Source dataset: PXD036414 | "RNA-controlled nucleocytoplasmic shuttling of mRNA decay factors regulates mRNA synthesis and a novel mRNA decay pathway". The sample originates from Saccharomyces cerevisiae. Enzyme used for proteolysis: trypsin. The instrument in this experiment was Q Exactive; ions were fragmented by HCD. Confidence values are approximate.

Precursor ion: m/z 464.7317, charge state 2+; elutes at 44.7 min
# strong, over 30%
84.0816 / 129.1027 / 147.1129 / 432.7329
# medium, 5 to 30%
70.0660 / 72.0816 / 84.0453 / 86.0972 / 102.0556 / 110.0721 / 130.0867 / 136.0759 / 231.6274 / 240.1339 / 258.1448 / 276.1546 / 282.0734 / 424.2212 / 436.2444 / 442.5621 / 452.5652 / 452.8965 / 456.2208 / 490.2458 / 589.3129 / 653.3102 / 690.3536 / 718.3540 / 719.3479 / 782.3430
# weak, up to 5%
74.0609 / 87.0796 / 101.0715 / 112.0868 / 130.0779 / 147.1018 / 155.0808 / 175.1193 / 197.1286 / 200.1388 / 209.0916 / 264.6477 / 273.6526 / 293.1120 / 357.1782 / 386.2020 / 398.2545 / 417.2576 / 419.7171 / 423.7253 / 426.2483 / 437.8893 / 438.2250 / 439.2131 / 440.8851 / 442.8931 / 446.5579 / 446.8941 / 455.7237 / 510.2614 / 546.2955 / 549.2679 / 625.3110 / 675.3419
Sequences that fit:
1. RM[Oxidation]SVYEK | confident
Modifications: oxidation on M2 | Matched intensity: 67% | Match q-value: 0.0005 | Species: Saccharomyces cerevisiae | Order taken from the database: R1-M2, S3-V4
Ion assignments: 72.08 [imm(V)] | 84.05 [imm(E-H2O)] | 84.08 [imm(K-NH3)] | 102.06 [imm(E)] | 112.09 [imm(R-NH3)] | 129.10 [y(1)-H2O] | 130.09 [y(1)-NH3] | 136.08 [imm(Y)] | 147.11 [y(1)] | 258.14 [y(2)-H2O] | 276.15 [y(2)] | 426.25 [b(4)-CH4SO] | 432.73 [prec-CH4SO²⁺] | 439.21 [y(3)] | 455.72 [prec-H2O²⁺] | 456.22 [prec-NH3²⁺] | 490.25 [b(4)] | 625.31 [y(5)] | 653.31 [b(5)] | 718.35 [b(6)-CH4SO] | 782.34 [b(6)]